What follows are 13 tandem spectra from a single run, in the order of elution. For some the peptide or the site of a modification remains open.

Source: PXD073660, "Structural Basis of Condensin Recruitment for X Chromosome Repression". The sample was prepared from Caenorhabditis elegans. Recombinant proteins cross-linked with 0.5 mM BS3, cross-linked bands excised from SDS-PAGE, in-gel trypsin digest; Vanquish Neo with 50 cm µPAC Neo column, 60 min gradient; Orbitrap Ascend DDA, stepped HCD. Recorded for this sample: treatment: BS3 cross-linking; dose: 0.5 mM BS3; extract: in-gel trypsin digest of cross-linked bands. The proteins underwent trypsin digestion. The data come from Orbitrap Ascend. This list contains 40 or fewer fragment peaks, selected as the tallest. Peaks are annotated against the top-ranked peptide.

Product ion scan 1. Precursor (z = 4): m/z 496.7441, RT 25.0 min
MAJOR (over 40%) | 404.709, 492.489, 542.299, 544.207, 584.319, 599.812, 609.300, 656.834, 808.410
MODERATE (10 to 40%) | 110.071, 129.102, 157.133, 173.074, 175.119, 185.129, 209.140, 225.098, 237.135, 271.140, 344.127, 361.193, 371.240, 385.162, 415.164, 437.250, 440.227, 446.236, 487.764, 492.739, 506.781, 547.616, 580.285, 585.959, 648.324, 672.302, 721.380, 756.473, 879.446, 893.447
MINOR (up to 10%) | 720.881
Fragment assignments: {"y1 +R": 175.119, "y3 +PV": 371.240, "y8^2+": 506.781, "y9^2+ +A": 542.299, "y10^2+ +D": 599.812, "y11^2+ +N": 656.834, "y12^2+ +K": 720.881, "y14^3+ +AE": 547.616, "b3 +M[Oxidation]VD[Dehydrated]": 344.127, "b4 +A": 415.164, "b5 +E": 544.207, "b6 +K": 672.302, "y11-NH3^2+": 648.324, "b7-NH3^2+": 385.162, "p-NH3^4+": 492.489, "p-NH3^4+ isotope": 492.739}
ID: M[Oxidation]VD[Dehydrated]AEKNDANIREEPVR
Probability: 75%
Next best: M[Oxidation]VDAE[Dehydrated]KNDANIREEPVR, probability 10%; anything else, probability 15%
Organism: Caenorhabditis elegans

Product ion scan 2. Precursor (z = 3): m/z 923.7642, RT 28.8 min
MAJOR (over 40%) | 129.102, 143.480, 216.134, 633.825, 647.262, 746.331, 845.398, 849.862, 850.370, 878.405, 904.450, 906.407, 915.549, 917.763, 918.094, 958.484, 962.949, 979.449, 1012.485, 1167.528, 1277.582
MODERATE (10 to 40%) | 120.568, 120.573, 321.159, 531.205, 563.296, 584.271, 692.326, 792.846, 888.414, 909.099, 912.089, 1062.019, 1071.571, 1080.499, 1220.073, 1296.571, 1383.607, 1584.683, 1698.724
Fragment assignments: -
ID: no reliable match

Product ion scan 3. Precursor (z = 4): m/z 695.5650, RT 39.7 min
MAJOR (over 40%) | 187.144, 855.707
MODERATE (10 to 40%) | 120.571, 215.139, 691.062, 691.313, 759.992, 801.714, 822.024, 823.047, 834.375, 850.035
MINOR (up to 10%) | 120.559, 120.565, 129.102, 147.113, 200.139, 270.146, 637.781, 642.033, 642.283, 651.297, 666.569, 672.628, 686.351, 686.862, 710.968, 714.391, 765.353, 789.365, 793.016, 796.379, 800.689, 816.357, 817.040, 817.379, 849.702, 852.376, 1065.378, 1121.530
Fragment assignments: {"y1 +K": 147.113, "y7": 852.376, "y13^2+": 765.353, "y16^3+ +YRS[Phospho]": 672.628, "y17^3+ +D": 710.968, "y18^3+ +F": 759.992, "y19^3+ +V": 793.016, "y20^3+ +S": 822.024, "y21^3+ +T": 855.707, "y21^4+": 642.033, "b2 +TL": 215.139, "y1-H2O": 129.102, "y11-NH3^2+": 651.297, "a2": 187.144, "p-H2O^4+": 691.062, "p-NH3^4+": 691.313, "y21^4+ isotope": 642.283}
ID: TLTSVFDYRS[Phospho]PNKSNHDVNETM[Oxidation]K
Probability: 55%
Next best: TLTS[Phospho]VFDYRSPNKSNHDVNETM[Oxidation]K, probability 15%; TLT[Phospho]SVFDYRSPNKSNHDVNETM[Oxidation]K, probability 5%; TLTSVFDY[Phospho]RSPNKSNHDVNETM[Oxidation]K, probability 5%; anything else, probability 20%
Organism: Caenorhabditis elegans

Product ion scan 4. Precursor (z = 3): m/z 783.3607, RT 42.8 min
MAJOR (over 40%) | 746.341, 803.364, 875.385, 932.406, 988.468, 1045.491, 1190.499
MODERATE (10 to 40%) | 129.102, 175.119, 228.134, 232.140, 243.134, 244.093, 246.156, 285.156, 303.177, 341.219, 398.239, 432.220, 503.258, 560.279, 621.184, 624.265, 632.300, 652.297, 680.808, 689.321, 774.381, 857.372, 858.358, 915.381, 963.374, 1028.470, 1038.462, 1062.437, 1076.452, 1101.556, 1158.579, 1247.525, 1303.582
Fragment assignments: -
ID: not identified

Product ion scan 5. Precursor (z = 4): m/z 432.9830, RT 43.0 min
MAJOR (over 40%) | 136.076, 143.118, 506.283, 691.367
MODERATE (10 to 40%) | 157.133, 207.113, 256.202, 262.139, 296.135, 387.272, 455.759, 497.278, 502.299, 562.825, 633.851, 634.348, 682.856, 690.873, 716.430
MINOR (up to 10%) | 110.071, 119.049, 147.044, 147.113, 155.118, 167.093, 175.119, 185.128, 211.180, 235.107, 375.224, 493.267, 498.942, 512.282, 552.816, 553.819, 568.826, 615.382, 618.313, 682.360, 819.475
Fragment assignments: {"y1 +K": 147.113, "y2 +D": 262.139, "y3 +I": 375.224, "y4 +H": 512.282, "y7 +PPL": 819.475, "y9^2+ +Q[Deamidated]R": 552.816, "y10^2+ +Y": 634.348, "y11^2+ +N": 691.367, "y12^3+ +L": 498.942, "b2 +YA": 235.107, "y11-H2O^2+": 682.360, "y11-NH3^2+": 682.856, "a2": 207.113, "AL-CO internal": 157.133, "AL internal": 185.128, "imm H": 110.071, "imm Y": 136.076}
ID: YALNYQ[Deamidated]RPPLHIDK
Probability: 50%
Next best: YALN[Deamidated]YQRPPLHIDK, probability 40%
Organism: Caenorhabditis elegans

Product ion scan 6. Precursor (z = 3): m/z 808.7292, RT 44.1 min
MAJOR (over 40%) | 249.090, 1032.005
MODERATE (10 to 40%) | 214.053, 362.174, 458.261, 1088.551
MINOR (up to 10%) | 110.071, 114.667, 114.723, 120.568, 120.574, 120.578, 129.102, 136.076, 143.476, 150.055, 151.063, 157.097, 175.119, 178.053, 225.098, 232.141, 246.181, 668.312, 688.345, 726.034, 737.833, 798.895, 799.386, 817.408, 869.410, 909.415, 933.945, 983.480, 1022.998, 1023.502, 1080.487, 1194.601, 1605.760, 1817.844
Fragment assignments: {"y2 +VK": 246.181, "y4 +PD": 458.261, "y11": 1194.601, "y17^2+": 933.945, "y18^2+ +V": 983.480, "y19^2+ +P": 1032.005, "y20^2+ +I": 1088.551, "y20^3+": 726.034, "b2 +TM[Oxidation]": 249.090, "b3 +I": 362.174, "y1-H2O": 129.102, "y19-H2O^2+": 1022.998, "imm Y": 136.076, "y19-H2O^2+ isotope": 1023.502}
ID: TM[Oxidation]IPVSENARN[Deamidated]ASSYNTLPDVK
Probability: 55%
Next best: TM[Oxidation]IPVSEN[Deamidated]ARNASSYNTLPDVK, probability 25%; anything else, probability 20%
Organism: Caenorhabditis elegans

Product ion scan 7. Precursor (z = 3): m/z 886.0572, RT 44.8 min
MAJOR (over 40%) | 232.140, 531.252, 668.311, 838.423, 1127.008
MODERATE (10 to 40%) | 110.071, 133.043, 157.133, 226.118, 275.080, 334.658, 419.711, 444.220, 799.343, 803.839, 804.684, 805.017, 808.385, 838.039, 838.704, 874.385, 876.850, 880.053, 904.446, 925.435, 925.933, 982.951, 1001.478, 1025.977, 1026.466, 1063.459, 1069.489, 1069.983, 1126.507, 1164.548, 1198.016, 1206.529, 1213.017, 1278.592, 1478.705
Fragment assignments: {"y2 +GR": 232.140, "y4 +PD": 444.220, "y5 +S": 531.252, "y6 +H": 668.311, "y6^2+": 334.658, "y8 +GI": 838.423, "y8^2+": 419.711, "y9 +Y": 1001.478, "y10 +Y": 1164.548, "y11 +N": 1278.592, "y13 +SL": 1478.705, "y14^2+ +H": 808.385, "y16^2+ +SF": 925.435, "y17^2+ +N[Deamidated]": 982.951, "y18^2+ +S": 1026.466, "y19^2+ +S": 1069.983, "y20^2+ +N": 1127.008, "y21^3+ +C[Carbamidomethyl]": 805.017, "y22^3+ +V": 838.039, "b19^2+": 1063.459, "b22^2+ +SPD": 1213.017, "y21-H2O^2+": 1198.016, "b3-H2O": 226.118, "p-H2O^3+": 880.053, "C[Carbamidomethyl]N internal": 275.080, "imm H": 110.071, "imm C(cam)": 133.043, "y16^2+ isotope": 925.933}
ID: GSVC[Carbamidomethyl]NSSN[Deamidated]SFHSLNYYGIHSPDGR
Probability: 80%
Next best: GSVC[Carbamidomethyl]NSSNSFHSLNYYGIHSPDGR picked at isotope +1, probability 10%
Organism: Caenorhabditis elegans

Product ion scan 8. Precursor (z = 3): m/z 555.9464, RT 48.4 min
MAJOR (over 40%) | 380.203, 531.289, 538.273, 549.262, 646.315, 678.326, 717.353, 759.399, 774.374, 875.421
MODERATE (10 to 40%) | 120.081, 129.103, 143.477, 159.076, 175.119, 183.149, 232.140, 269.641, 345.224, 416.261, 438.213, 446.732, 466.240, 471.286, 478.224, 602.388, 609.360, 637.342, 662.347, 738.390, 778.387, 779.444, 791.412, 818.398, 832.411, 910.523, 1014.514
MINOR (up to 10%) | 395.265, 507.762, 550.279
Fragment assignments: -
ID: not identified

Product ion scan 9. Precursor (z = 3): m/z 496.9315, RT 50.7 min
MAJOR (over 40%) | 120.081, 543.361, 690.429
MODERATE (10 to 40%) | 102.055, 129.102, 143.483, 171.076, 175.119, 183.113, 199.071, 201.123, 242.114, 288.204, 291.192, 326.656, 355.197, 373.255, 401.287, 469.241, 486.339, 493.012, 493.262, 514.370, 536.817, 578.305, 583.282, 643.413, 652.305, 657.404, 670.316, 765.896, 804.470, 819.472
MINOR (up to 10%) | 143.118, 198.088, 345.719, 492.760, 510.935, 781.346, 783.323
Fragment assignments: {"y1 +R": 175.119, "y3 +VV": 373.255, "y4 +I": 486.339, "y5 +G": 543.361, "y6 +F": 690.429, "y6^2+": 345.719, "y7 +E": 819.472, "b2 +[Delta:H(2)C(2)]-TN": 242.114, "b3 +I": 355.197, "b4 +N": 469.241, "b5 +N": 583.282, "b6 +S": 670.316, "b6-H2O": 652.305, "b7-H2O": 781.346, "imm E": 102.055, "imm F": 120.081}
ID: [Delta:H(2)C(2)]-TNINNSEFGIVVR
Probability: 85%
Next best: anything else, probability 15%
Precursor mass error: -0.4 ppm; Share of listed intensity explained: 60%; Organism: Caenorhabditis elegans

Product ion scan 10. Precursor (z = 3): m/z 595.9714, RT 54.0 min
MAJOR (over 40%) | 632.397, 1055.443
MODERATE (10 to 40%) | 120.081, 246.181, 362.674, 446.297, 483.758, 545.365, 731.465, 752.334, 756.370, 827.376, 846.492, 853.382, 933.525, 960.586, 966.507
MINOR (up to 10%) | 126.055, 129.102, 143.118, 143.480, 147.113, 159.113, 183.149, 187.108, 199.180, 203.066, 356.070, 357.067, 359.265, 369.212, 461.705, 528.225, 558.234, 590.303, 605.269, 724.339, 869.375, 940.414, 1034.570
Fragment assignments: {"y1 +K": 147.113, "y2 +V": 246.181, "y3 +L": 359.265, "y4 +S": 446.297, "y5 +V": 545.365, "y6 +S": 632.397, "y7 +V": 731.465, "y8 +D": 846.492, "y9 +S": 933.525, "y10 +T": 1034.570, "b5": 605.269, "b6 +F": 752.334, "b7 +T": 853.382, "b8 +S": 940.414, "b9 +D": 1055.443, "b9^2+": 528.225, "y1-H2O": 129.102, "b8-H2O^2+": 461.705, "a6": 724.339, "VS-CO internal": 159.113, "VS internal": 187.108, "SD internal": 203.066, "imm F": 120.081}
ID: ADDRFFTSDVSVSLVK
Probability: 99%
Precursor mass error: -1.2 ppm; Share of listed intensity explained: 66%; Organism: Caenorhabditis elegans; Termini: one end was not made by the enzyme

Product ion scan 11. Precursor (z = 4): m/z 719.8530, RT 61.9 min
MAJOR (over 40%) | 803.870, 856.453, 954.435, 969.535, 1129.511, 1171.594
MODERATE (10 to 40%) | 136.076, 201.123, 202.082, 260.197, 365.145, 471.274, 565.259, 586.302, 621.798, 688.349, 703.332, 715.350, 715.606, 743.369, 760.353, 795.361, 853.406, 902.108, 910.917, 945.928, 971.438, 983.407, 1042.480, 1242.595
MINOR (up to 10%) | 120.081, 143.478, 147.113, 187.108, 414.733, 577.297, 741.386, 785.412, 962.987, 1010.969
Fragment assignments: {"y1 +K": 147.113, "y2 +L": 260.197, "y6": 741.386, "y8 +DD": 971.438, "y9 +A": 1042.480, "y10 +S": 1129.511, "y10^2+": 565.259, "y11 +I": 1242.595, "y11^2+": 621.798, "y12^2+ +Y": 703.332, "y13^2+ +N": 760.353, "y14^2+ +S": 803.870, "y15^2+ +V": 853.406, "y16^2+ +D": 910.917, "y17^2+ +S": 954.435, "y18^2+ +L": 1010.969, "y24^3+": 902.108, "b7": 743.369, "b8 +L": 856.453, "b9 +L": 969.535, "b11 +SD": 1171.594, "b11^2+": 586.302, "y14-NH3^2+": 795.361, "y17-NH3^2+": 945.928, "b11-H2O^2+": 577.297, "p-H2O^4+": 715.350, "VS internal": 187.108, "LS internal": 201.123, "SN internal": 202.082, "SNY internal": 365.145, "imm Y": 136.076, "p-H2O^4+ isotope": 715.606}
ID: ATDLRADLLSDVSNYISADDTAH[Carbamidomethyl]DLK
Probability: 50%
Next best: ATDLRADLLSDVSNYISADDTAHD[Carbamidomethyl]LK, probability 20%; anything else, probability 30%

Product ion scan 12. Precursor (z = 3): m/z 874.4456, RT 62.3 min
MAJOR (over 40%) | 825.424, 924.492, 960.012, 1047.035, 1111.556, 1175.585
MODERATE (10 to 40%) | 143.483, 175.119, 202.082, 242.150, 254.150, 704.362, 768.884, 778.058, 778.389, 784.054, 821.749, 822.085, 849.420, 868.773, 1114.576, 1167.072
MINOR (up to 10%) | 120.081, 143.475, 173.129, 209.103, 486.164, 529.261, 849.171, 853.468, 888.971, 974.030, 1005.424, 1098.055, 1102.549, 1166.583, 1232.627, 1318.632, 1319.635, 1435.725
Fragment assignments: -
ID: none found

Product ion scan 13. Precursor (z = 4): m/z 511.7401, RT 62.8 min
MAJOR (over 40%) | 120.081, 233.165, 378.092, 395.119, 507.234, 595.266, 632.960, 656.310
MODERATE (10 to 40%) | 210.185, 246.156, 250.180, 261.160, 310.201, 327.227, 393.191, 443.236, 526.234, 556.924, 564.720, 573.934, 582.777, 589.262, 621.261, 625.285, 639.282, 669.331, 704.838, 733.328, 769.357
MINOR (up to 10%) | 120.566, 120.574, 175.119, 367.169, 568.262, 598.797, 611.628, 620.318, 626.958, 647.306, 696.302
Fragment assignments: {"y1 +R": 175.119, "y2 +A": 246.156, "y3 +M[Oxidation]": 393.191, "y4 +N": 507.234, "y6 +PE": 733.328, "y6^2+": 367.169, "y9^2+ +LED[Cation:Ca]": 564.720, "y10^2+ +L": 621.261, "b2 +FL": 261.160, "y4-CH4SO": 443.236, "y6-CH4SO": 669.331, "y10-CH4SO^2+": 589.262, "a2": 233.165, "imm F": 120.081}
ID: FLDTVVQLLEDPENM[Oxidation]AR + a calcium ion in place of two protons (+37.947 Da) (site open)
Probability: 90%
Organism: Caenorhabditis elegans